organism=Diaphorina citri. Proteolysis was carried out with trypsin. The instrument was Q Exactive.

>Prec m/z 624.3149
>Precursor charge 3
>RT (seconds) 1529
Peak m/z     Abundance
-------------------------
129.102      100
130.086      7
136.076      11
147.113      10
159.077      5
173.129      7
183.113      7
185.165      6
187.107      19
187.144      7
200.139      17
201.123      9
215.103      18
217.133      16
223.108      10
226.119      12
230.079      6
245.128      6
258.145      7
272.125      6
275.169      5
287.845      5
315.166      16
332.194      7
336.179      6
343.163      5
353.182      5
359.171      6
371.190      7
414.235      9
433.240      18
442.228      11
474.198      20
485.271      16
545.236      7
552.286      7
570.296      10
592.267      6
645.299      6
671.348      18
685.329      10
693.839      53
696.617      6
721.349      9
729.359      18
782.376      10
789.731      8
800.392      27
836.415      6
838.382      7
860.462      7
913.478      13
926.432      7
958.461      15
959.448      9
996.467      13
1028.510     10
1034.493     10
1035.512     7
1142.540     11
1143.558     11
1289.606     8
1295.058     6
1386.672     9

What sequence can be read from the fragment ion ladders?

Taking the precursor at m/z 624.3149 with its charge of 3+, we get a neutral mass of 1869.923 Da.

y series from the C-terminal end, starting value H2O + H+ (19.018):
y1 147.113: +128.095 = K
y2 275.169: +128.056 = Q
y3 332.194: +57.025 = G
y4 433.240: +101.046 = T
y5 570.296: +137.056 = H
y6 671.348: +101.052 = T
y7 800.392: +129.044 = E
y8 913.478: +113.086 = L/I
y9 1028.510: +115.032 = D
y10 1142.540: +114.030 = N
y11 1289.606: +147.066 = F
y12 1386.672: +97.066 = P
From the last y ion to the whole peptide (MH+): 484.26 = a stretch that the mass alone does not identify

The b ladder begins at 1.007 (a proton) and is read from the N-terminus:
b2 200.139: +199.132 = a mass that would fit A + K
b3 315.166: +115.027 = D
b4 414.235: +99.069 = V
b5 485.271: +71.036 = A
b? 958.461: +473.190 = a stretch that the mass alone does not identify

That gives (199.132 Da)DVAPFNDLETHTGQK; these steps do not settle the rest. I and L are not distinguished.

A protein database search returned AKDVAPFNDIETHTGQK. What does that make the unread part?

The gap of 199.132 is AK, calculated 199.132.
The whole peptide comes to 1869.922 Da, against 1869.923 measured.

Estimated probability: 99%
Fragment matches: [(129.102, "y1-H2O"), (693.839, "y12²⁺"), (800.392, "y7"), (474.198, "PFND internal"), (187.107, "DV-CO internal"), (433.240, "y4"), (729.359, "y13²⁺"), (671.348, "y6"), (215.103, "DV internal"), (200.139, "b2"), (485.271, "b5"), (217.133, "PF-CO internal"), (315.166, "b3"), (958.461, "b9"), (913.478, "y8"), (1142.540, "y10"), (685.329, "y12-NH3²⁺"), (570.296, "y5"), (147.113, "y1"), (1028.510, "y9"), (782.376, "y7-H2O"), (414.235, "b4"), (1386.672, "y12"), (1289.606, "y11"), (130.086, "y1-NH3"), (258.145, "y2-NH3"), (552.286, "y5-H2O"), (332.194, "y3"), (183.113, "b2-NH3"), (645.299, "y11²⁺"), (836.415, "y15²⁺"), (230.079, "ND internal"), (359.171, "PFN internal"), (336.179, "y6²⁺"), (245.128, "PF internal"), (343.163, "NDI internal"), (275.169, "y2"), (159.077, "TG internal")]